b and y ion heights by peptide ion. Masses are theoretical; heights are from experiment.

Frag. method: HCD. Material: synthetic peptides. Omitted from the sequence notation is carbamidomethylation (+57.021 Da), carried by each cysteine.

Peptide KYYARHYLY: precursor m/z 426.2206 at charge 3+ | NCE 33
182.081 999 y1
228.118 20 b3^2
292.166 20 b2
295.165 130 y2
410.217 609 b6^2
455.229 30 b3
491.748 529 b7^2
493.248 40 y7^2
548.290 60 b8^2
574.780 50 y8^2
682.367 120 b5
819.426 140 b6
822.426 130 y6
985.489 70 y7

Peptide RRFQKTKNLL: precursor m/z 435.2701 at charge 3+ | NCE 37
132.102 230 y1
157.108 130 b2^2
245.186 100 y2
358.719 100 b5^2
409.243 200 b6^2
460.278 90 b3
473.291 949 b7^2
530.312 999 b8^2
586.854 180 b9^2
588.336 200 b4
817.479 90 b6

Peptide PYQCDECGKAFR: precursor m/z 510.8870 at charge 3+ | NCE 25
175.119 40 y1
261.123 290 b2
261.163 10 y4^2
289.674 30 y5^2
322.187 40 y2
369.689 150 y6^2
389.182 140 b3
393.224 150 y3
434.211 250 y7^2
491.724 70 y8^2
521.319 40 y4
549.213 20 b4
571.740 539 y9^2
578.341 120 y5
605.237 10 b10^2
635.769 999 y10^2
664.240 140 b5
717.300 999 y11^2
738.372 60 y6
867.414 30 y7
982.441 30 y8
1142.472 40 y9

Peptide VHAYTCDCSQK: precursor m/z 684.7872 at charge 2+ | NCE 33
147.113 50 y1
237.135 999 b2
275.171 30 y2
308.172 440 b3
362.203 70 y3
424.174 10 b7^2
471.235 50 b4
522.234 140 y4
572.283 20 b5
635.253 589 y10^2
637.261 60 y5
797.292 100 y6
847.340 30 b7
898.339 240 y7
1007.371 30 b8
1061.403 430 y8
1094.403 10 b9
1132.440 989 y9
1222.462 20 b10

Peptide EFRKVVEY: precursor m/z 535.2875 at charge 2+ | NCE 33
182.081 895 y1
277.118 21 b2
311.124 166 y2
330.695 104 b5^2
380.229 229 b6^2
410.192 42 y3
433.219 166 b3
444.751 520 b7^2
470.766 291 y7^2
561.314 354 b4
660.383 708 b5
759.451 999 b6
793.457 62 y6
888.494 416 b7